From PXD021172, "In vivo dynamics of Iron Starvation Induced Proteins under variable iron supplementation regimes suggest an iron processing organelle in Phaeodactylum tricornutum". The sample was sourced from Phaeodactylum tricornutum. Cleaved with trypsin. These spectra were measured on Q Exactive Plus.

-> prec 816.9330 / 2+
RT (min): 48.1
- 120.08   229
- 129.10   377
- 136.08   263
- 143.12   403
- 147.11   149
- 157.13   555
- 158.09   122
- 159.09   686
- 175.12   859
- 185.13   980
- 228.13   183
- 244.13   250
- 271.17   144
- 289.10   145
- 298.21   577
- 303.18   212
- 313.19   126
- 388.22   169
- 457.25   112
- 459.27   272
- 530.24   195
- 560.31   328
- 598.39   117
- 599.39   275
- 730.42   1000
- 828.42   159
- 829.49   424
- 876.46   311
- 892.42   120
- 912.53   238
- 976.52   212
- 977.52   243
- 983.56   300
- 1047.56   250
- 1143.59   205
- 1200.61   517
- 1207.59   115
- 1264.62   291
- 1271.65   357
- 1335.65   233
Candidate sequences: {"ALLAGC[Carbamidomethyl]AM[Oxidation]VGLTGVQR": "very strong"}
Mods: carbamidomethylation on C6 and oxidation on M8
Chemical formula: C68H121N21O21S2
Calculated mass: 1631.8487 Da
Precursor mass error: +1.7 ppm
Intensity explained: 68%
Bonds covered: 12 of 15
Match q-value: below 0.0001
Protein: Heat shock protein Hsp70 (HSP70F, B7GE61)
Location: 173-188
Organism: Phaeodactylum tricornutum
Measured neutral mass: 1631.851 Da
Order not fixed by the main ion series: A1-L2, G10-L11, G13-V14
Fragment annotation:
- 120.08   229 = unassigned
- 129.10   377 = unassigned
- 136.08   263 = unassigned
- 143.12   403 = unassigned
- 147.11   149 = unassigned
- 157.13   555 = a2
- 158.09   122 = y1-NH3
- 159.09   686 = unassigned
- 175.12   859 = y1
- 185.13   980 = b2
- 228.13   183 = int. VQ
- 244.13   250 = unassigned
- 271.17   144 = unassigned
- 289.10   145 = int. AGC[Carbamidomethyl]
- 298.21   577 = b3
- 303.18   212 = y2
- 313.19   126 = unassigned
- 388.22   169 = unassigned
- 457.25   112 = unassigned
- 459.27   272 = y4
- 530.24   195 = unassigned
- 560.31   328 = y5
- 598.39   117 = unassigned
- 599.39   275 = unassigned
- 730.42   1000 = y7
- 828.42   159 = unassigned
- 829.49   424 = y8
- 876.46   311 = unassigned
- 892.42   120 = unassigned
- 912.53   238 = y9-CH4SO
- 976.52   212 = y9
- 977.52   243 = y9 M+1
- 983.56   300 = y10-CH4SO
- 1047.56   250 = y10
- 1143.59   205 = y11-CH4SO
- 1200.61   517 = y12-CH4SO
- 1207.59   115 = y11
- 1264.62   291 = y12
- 1271.65   357 = y13-CH4SO
- 1335.65   233 = y13